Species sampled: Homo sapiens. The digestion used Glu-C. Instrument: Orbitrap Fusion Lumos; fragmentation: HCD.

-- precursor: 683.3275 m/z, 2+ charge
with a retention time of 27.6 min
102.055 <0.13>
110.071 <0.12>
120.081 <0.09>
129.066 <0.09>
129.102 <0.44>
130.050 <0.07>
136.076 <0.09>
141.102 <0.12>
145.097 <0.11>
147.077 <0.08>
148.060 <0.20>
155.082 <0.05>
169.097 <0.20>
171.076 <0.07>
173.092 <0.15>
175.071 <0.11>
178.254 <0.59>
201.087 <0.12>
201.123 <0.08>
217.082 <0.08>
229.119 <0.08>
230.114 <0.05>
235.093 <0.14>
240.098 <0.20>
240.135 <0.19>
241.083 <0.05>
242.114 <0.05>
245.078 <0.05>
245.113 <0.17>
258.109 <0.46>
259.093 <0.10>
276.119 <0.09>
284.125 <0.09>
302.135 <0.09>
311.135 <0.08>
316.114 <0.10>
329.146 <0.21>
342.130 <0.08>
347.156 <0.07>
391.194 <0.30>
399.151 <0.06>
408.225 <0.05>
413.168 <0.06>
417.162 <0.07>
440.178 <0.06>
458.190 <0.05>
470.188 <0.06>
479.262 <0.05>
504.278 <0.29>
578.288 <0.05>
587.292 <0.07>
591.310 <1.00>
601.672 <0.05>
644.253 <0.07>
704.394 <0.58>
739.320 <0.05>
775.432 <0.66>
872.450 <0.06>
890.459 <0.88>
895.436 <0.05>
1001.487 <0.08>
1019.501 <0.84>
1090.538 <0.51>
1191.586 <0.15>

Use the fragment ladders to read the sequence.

The precursor sits at m/z 683.3275 with charge 2+, so the neutral mass is 1364.640 Da.

y ions, from the C-terminus, starting at water plus a proton (19.018):
y1 148.060: +129.042 = E
y2 235.093: +87.033 = S
y3 391.194: +156.101 = R
y4 504.278: +113.084 = L/I
y5 591.310: +87.032 = S
y6 704.394: +113.084 = L/I
y7 775.432: +71.038 = A
y8 890.459: +115.027 = D
y9 1019.501: +129.042 = E
y10 1090.538: +71.037 = A
y11 1191.586: +101.048 = T
How far from the last y ion to MH+? 174.06 = a mass that would fit S + S

Here is the b series, read from the N-terminus and starting from a proton (1.007):
b2 175.071: +174.064 = a mass that would fit S + S
b3 276.119: +101.048 = T
b4 347.156: +71.037 = A

Result: [174.064]TAEDALSLRSE, incomplete where a mass is shown. Read L as L or I.

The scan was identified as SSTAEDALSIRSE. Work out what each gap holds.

174.064 Da is SS, whose residues add up to 174.064.
The whole peptide comes to 1364.642 Da, against 1364.640 measured.

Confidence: 99%
Interpreted peaks:
148.060,y1 +E
235.093,y2 +S
391.194,y3 +R
504.278,y4 +I
591.310,y5 +S
704.394,y6 +L
775.432,y7 +A
890.459,y8 +D
1019.501,y9 +E
1090.538,y10 +A
1191.586,y11 +T
175.071,b2 +SS
276.119,b3 +T
347.156,b4 +A
130.050,y1-H2O
217.082,y2-H2O
872.450,y8-H2O
1001.487,y9-H2O
587.292,y11-H2O++
258.109,b3-H2O
329.146,b4-H2O
458.190,b5-H2O
644.253,b7-H2O
147.077,a2
145.097,int(TA-CO)
155.082,int(TA-H2O)
173.092,int(TA)
201.087,int(AE)
201.123,int(LS)
245.078,int(ED)
284.125,int(TAE-H2O)
302.135,int(TAE)
316.114,int(AED)
417.162,int(TAED)
102.055,imm. E